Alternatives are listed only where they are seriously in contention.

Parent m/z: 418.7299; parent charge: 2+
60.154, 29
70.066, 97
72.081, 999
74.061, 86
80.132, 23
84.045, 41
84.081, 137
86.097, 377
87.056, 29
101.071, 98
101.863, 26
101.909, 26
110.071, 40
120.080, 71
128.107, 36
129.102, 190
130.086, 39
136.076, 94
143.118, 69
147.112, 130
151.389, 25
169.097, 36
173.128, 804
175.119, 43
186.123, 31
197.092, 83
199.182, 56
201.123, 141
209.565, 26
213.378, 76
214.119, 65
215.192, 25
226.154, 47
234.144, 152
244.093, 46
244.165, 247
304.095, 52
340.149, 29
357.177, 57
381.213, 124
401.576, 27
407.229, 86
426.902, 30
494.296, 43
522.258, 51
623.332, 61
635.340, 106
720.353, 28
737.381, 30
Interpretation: VNELFSK [99%]
Elemental formula: C38H61N9O12
Theoretical neutral mass: 835.4440 Da
Precursor error: +1.5 ppm
Bond coverage: 6 of 6
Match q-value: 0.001
Observed mass: 835.445 Da
Residues whose order the peaks leave open: none
Interpreted peaks:
immonium V: 72.08
immonium E-H2O: 84.05
immonium K-NH3: 84.08
immonium L/I: 86.10
immonium N: 87.06
immonium F: 120.08
y1-H2O: 129.10
y1-NH3: 130.09
y1: 147.11
a2: 186.12
b2-NH3: 197.09
b2: 214.12
y2: 234.14
internal-NE: 244.09
internal-NEL: 357.18
y3: 381.21
y4: 494.30
y6-NH3: 720.35
y6: 737.38

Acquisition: Taxon: Maribacter sp. MAR_2009_72. Sample details: strain: MAR_2009_72 (DSM 29384); material: cells; medium: HaHa_100V with 0.3 g/L casamino acids; treatment: galactose; dose: 2 g/L; time: harvest at OD600 0.25. Proteins were digested with trypsin. Instrument: Q Exactive HF; fragmentation: HCD.